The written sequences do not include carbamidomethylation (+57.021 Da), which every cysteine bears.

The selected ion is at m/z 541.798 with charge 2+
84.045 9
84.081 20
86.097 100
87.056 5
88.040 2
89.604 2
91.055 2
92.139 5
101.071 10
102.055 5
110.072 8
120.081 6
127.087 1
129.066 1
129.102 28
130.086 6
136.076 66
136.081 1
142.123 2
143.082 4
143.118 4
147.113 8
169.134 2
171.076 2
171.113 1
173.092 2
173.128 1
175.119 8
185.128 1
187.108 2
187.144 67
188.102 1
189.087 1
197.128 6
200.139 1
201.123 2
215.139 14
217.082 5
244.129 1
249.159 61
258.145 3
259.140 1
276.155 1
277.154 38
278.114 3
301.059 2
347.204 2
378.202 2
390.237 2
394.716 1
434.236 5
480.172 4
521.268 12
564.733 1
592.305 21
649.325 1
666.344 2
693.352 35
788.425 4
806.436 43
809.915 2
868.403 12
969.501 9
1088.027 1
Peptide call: IYLTASSATR
Estimated confidence: 99%
Mods: none | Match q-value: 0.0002 | Species: Roseburia intestinalis | Observed mass: 1081.581 Da | Order not shown by the fragments: A8-T9
Peak labels: 86.097 imm L/I | 136.076 imm Y | 173.092 TA internal | 175.119 y(1) | 187.144 LT-CO internal | 197.128 LT-H2O internal | 215.139 LT internal | 249.159 a(2) | 277.154 b(2) | 347.204 y(3) | 378.202 YLT internal | 390.237 b(3) | 394.716 y(8)-H2O++ | 434.236 y(4) | 521.268 y(5) | 592.305 y(6) | 693.352 y(7) | 788.425 y(8)-H2O | 806.436 y(8) | 969.501 y(9)

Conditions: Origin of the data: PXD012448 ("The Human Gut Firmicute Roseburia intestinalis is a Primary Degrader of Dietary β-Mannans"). The biological source of the sample is Roseburia intestinalis L1-82. Sample conditions: strain: L1-82; genome: PRJNA30005; medium: YCFA with 0.5% acetylated galactoglucomannan; time: mid-exponential phase. Digestion: trypsin. Instrument: Q Exactive, HCD.